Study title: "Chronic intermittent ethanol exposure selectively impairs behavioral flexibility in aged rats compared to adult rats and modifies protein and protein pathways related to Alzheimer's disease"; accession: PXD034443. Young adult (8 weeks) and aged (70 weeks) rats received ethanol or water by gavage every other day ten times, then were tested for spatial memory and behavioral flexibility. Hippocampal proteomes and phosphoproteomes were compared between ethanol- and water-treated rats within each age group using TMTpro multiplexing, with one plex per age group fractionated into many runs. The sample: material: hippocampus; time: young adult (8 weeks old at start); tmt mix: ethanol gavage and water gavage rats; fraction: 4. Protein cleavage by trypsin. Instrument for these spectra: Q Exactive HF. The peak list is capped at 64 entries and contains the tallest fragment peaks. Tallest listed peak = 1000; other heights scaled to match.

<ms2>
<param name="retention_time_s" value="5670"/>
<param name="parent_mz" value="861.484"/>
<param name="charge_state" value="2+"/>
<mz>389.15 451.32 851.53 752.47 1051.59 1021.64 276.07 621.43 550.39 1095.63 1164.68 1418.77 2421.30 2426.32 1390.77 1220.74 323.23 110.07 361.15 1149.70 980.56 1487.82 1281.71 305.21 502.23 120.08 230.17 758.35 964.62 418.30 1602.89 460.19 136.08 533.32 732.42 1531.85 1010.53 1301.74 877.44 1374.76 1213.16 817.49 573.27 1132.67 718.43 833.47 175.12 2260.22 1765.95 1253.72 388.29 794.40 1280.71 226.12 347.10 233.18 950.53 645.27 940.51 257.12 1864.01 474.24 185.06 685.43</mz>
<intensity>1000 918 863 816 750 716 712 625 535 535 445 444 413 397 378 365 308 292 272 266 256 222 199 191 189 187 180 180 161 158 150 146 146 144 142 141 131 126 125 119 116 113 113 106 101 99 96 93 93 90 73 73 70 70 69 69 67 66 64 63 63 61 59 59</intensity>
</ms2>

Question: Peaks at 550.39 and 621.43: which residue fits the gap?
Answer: The gap equals 71.04 and corresponds to alanine (A), which has a residue mass of 71.04.

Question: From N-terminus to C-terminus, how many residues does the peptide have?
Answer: Residues: 13.

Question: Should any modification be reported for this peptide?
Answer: Yes, it is modified: carbamidomethylation on C1 and a TMTpro tag on K13.

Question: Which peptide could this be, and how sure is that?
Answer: C[+57.0215]DIIAQGIVMAVK[+304.2071] (prob. 99%)

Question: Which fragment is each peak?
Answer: 389.15 (b3); 451.32 (y1); 851.53 (y5); 752.47 (y4); 1021.64 (y7); 276.07 (b2); 621.43 (y3); 550.39 (y2); 1220.74 (y9); 361.15 (a3); 1149.70 (y8); 305.21 (whole tag); 502.23 (b4); 758.35 (b7); 964.62 (y6); 573.27 (b5); 1132.67 (y8-NH3); 257.12 (internal AQG); 474.24 (a4)

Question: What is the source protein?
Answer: Succinate--CoA ligase [ADP-forming] subunit beta, mitochondrial (Sucla2, A0A8I6A1U8), residues 372 to 384.

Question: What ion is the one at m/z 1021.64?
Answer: For m/z 1021.64, the assignment is y7: the last 7 residues (GIVMAVK), charge 1+.

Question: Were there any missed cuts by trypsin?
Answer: It has none.

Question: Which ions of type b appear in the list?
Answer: b2, b3, b4, b5 and b7.